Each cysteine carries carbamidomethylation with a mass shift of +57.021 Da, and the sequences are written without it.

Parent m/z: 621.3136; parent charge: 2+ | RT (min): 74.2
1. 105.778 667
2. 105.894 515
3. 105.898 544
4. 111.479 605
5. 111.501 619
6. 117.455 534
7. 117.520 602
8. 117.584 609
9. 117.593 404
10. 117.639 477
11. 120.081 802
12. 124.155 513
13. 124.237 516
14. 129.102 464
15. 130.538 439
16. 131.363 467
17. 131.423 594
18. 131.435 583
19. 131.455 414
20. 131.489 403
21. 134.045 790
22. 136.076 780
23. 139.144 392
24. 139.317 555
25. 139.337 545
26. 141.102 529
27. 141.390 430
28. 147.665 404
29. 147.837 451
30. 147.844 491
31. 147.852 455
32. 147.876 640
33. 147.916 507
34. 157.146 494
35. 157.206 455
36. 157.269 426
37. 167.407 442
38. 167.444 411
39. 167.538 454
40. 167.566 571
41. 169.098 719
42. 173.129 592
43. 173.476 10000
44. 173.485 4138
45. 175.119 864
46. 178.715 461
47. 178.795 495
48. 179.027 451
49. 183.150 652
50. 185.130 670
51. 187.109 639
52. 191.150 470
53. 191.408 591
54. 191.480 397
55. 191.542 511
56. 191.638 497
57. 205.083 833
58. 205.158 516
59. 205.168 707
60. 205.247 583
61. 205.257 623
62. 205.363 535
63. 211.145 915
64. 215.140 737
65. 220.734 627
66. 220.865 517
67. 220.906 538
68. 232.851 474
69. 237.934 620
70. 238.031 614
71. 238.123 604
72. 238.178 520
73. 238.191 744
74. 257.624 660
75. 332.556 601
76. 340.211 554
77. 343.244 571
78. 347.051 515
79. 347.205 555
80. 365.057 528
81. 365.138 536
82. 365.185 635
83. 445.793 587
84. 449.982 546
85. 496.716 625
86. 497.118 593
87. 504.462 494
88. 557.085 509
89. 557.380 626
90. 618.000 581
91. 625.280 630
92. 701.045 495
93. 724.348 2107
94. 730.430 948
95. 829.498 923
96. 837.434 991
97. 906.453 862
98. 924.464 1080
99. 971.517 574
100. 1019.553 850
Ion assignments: b6+ at 724.348; b8+ at 924.464; b7+ at 837.434; b8-H2O+ at 906.453; y2+ at 205.083; y1+ at 134.045; a2+ at 187.109; b5+ at 625.280
Likeliest peptide: DVCIHVISLAD (85%)
Modifications: only the fixed ones; Molecular formula: C53H88N14O18S; Calculated mass: 1240.6122 Da; Error: +0.4 ppm; Share of listed intensity explained: 11%; Protein: OmpA family protein (DVU_1422, Q72C62); Organism: Nitratidesulfovibrio vulgaris; Specificity: one end was not made by the enzyme; Residues the ladder does not order: D1-H5

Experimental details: Source species: Nitratidesulfovibrio vulgaris str. Hildenborough. The sample: strain: Hildenborough DSM 644; material: whole cell pellet; treatment: no sulfamethoxazole; dose: 0 µM; medium: hydrogen, acetate, sulfate; time: day 31, late stationary phase; extract: tryptic digest of crude extract. Digest: trypsin. Instrument and fragmentation method: Orbitrap Fusion, HCD.